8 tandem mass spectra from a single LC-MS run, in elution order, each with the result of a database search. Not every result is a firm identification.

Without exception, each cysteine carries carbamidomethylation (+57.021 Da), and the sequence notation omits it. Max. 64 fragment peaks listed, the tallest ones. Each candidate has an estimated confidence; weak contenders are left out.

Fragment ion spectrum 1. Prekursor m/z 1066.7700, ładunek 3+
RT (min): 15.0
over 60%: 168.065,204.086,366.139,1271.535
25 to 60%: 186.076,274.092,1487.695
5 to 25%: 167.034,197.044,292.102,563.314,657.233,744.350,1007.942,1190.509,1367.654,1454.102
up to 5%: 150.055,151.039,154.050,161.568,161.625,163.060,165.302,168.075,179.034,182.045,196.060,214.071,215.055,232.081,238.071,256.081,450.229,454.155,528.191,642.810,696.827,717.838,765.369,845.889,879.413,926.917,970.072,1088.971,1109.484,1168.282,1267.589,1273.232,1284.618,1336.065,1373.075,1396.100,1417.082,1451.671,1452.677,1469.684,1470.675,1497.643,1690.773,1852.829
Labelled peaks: y4 450.229 | y5 563.314 | y7 765.369 | y8 879.413 | HexNAc-2H2O oxonium 168.065 | HexNAc-H2O oxonium 186.076 | HexNAc oxonium 204.086 | NeuAc-H2O oxonium 274.092 | NeuAc oxonium 292.102 | HexHexNAc oxonium 366.139 | Hex2HexNAc oxonium 528.191 | Y0^2+ 642.810 | HexHexNAcNeuAc oxonium 657.233 | Y1^2+ 744.350 | Y2^2+ 845.889 | Y3^2+ 926.917 | Y4^2+ 1007.942 | Y5^2+ 1088.971 | Y0 1284.618 | Y1 1487.695 | Y2 1690.773 | Y3 1852.829
Ranked matches:
* YKN[Glycan:HexNAc4Hex5NeuAc1]NSDISSTR (probable)

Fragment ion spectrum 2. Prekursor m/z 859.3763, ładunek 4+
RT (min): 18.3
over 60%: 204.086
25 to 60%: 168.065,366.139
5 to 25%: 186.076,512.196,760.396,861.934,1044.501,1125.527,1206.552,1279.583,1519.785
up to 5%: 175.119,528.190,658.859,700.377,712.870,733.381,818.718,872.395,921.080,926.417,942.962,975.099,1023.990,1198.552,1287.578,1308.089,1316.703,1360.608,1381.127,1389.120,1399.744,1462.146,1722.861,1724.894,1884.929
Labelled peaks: none
Ranked matches: no confident match

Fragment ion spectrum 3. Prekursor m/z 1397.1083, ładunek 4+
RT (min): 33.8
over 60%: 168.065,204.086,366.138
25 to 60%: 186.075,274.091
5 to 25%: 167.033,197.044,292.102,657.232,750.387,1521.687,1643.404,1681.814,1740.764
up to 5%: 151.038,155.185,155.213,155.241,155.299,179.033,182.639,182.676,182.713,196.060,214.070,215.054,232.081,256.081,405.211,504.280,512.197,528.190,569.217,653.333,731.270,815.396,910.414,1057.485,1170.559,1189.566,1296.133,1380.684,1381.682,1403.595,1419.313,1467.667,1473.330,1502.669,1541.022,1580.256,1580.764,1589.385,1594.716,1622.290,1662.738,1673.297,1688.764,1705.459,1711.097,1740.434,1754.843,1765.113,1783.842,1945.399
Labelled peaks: y6 653.333 | y7 750.387 | y8 910.414 | y9 1057.485 | y13 1403.595 | y14 1502.669 | y16 1688.764 | b3 405.211 | b4 504.280 | y17-H2O 1783.842 | HexNAc-2H2O oxonium 168.065 | HexNAc-H2O oxonium 186.075 | HexNAc oxonium 204.086 | NeuAc-H2O oxonium 274.091 | NeuAc oxonium 292.102 | HexHexNAc oxonium 366.138 | HexHexNAcFuc oxonium 512.197 | Hex2HexNAc oxonium 528.190 | HexHexNAcNeuAc oxonium 657.232 | Y0^2+ 1580.256 | Y1^2+ 1681.814 | Y1+Fuc^2+ 1754.843 | Y4^2+ 1945.399 | Y0^2+ 13C 1580.764
Ranked matches:
* YIQVVYLHNNN[Glycan:HexNAc5Hex6Fuc1NeuAc1]ISVVGSSDFCPPGHNTK isolated at M+1 (probable)

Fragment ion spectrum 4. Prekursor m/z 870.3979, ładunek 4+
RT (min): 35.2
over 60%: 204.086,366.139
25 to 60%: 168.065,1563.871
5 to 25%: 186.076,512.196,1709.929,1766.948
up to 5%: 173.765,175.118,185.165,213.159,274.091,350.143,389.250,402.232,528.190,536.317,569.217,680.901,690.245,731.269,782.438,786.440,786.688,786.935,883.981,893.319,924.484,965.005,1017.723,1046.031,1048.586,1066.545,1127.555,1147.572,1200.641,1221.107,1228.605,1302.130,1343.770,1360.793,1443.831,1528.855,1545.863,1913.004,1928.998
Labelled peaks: y1 175.118 | y3 389.250 | y4 536.317 | b2 213.159 | y7-NH3^2+ 402.232 | a2 185.165 | HexNAc-2H2O oxonium 168.065 | HexNAc-H2O oxonium 186.076 | HexNAc oxonium 204.086 | HexHexNAc oxonium 366.139 | HexHexNAcFuc oxonium 512.196 | Hex2HexNAc oxonium 528.190 | Y0^2+ 680.901 | Y1^2+ 782.438 | Y2^2+ 883.981 | Y3^2+ 965.005 | Y4^2+ 1046.031 | Y0 1360.793 | Y1 1563.871 | Y1+Fuc 1709.929 | Y2 1766.948 | Y2+Fuc 1913.004 | Y3 1928.998
Ranked matches:
* VITVQVANFTLR carrying about 2118 Da of N-glycan of unsettled composition (probable)

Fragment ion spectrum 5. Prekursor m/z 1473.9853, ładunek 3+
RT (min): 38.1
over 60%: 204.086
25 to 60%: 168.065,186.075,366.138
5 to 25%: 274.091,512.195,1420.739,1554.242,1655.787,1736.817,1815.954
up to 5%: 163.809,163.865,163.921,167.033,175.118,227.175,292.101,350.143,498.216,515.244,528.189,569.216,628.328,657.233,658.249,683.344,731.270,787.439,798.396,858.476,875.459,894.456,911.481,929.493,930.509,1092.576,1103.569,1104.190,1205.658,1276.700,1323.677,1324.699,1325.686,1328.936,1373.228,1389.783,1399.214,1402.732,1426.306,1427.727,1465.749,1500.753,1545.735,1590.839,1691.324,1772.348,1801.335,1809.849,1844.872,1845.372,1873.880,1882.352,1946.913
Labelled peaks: none
Ranked matches: no reliable match

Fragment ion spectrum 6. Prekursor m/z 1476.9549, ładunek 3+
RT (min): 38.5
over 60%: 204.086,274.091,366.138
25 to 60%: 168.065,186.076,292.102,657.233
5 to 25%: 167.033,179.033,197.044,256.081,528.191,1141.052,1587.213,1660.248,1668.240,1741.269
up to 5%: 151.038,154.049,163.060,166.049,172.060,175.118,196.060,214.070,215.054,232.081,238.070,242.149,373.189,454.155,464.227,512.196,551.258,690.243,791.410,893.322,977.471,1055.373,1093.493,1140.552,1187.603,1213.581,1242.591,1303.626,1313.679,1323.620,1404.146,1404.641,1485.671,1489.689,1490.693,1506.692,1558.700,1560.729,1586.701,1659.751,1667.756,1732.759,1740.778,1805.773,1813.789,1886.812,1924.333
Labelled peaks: y1 175.118 | y4 464.227 | y5 551.258 | b2 242.149 | b3 373.189 | b7 791.410 | b9 977.471 | b11 1187.603 | HexNAc-2H2O oxonium 168.065 | HexNAc-H2O oxonium 186.076 | HexNAc oxonium 204.086 | NeuAc-H2O oxonium 274.091 | NeuAc oxonium 292.102 | HexHexNAc oxonium 366.138 | HexHexNAcFuc oxonium 512.196 | Hex2HexNAc oxonium 528.191 | HexHexNAcNeuAc oxonium 657.233 | Y1^2+ 1140.552 | Y1+Fuc^2+ 1213.581 | Y4^2+ 1404.146 | Y1^2+ 13C 1141.052 | Y4^2+ 13C 1404.641
Ranked matches:
* IQMLSFAGEPLPQN[Glycan:HexNAc4Hex5Fuc1NeuAc2]SSMAR isolated at M+1 (probable)

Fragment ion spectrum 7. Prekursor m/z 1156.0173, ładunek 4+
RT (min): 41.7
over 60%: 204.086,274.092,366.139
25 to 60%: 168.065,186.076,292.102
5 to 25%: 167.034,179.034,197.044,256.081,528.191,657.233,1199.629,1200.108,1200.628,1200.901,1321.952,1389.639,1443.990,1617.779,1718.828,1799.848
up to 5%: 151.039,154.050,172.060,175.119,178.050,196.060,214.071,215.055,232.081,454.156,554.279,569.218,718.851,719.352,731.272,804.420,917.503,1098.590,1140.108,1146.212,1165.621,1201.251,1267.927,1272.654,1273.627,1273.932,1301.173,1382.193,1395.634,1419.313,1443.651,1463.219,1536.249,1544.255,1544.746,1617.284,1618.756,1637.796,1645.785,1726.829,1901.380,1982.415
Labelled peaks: y1 175.119 | y4 554.279 | y6 804.420 | y7 917.503 | y9 1165.621 | HexNAc-2H2O oxonium 168.065 | HexNAc-H2O oxonium 186.076 | HexNAc oxonium 204.086 | NeuAc-H2O oxonium 274.092 | NeuAc oxonium 292.102 | HexHexNAc oxonium 366.139 | Hex2HexNAc oxonium 528.191 | HexHexNAcNeuAc oxonium 657.233 | Y1^2+ 1199.629 | Y1+Fuc^2+ 1272.654 | Y2^2+ 1301.173 | Y3^2+ 1382.193 | Y4^2+ 1463.219 | Y5^2+ 1544.255 | Y5^2+ 13C 1544.746
Ranked matches:
* LGSFEGLVN[Glycan:HexNAc5Hex6Fuc1NeuAc1]LTFIHLQHNR isolated at M+1 (probable)

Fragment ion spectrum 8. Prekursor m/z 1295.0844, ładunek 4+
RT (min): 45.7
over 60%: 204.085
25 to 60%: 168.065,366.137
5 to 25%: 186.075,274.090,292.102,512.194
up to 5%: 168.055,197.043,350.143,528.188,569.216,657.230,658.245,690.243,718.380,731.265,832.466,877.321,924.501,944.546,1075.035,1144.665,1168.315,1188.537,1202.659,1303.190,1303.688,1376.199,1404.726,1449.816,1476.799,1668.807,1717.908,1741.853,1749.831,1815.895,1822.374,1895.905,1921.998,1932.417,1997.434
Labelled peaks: y6 718.380 | y8 944.546 | y10 1144.665 | y13 1449.816 | y16 1717.908 | HexNAc-2H2O oxonium 168.065 | HexNAc-H2O oxonium 186.075 | HexNAc oxonium 204.085 | NeuAc-H2O oxonium 274.090 | NeuAc oxonium 292.102 | HexHexNAc oxonium 366.137 | HexHexNAcFuc oxonium 512.194 | Hex2HexNAc oxonium 528.188 | HexHexNAcNeuAc oxonium 657.230 | Y1^2+ 1303.190 | Y1+Fuc^2+ 1376.199 | Y2^2+ 1404.726 | Y1^2+ 13C 1303.688
Ranked matches:
* LSLLEEPGNGTFTVILNQLTSR with an N-glycan of about 2774 Da, composition not settled, taking the precursor as the M+1 isotope peak (probable)

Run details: Digestion was done with trypsin. Frag. method: HCD.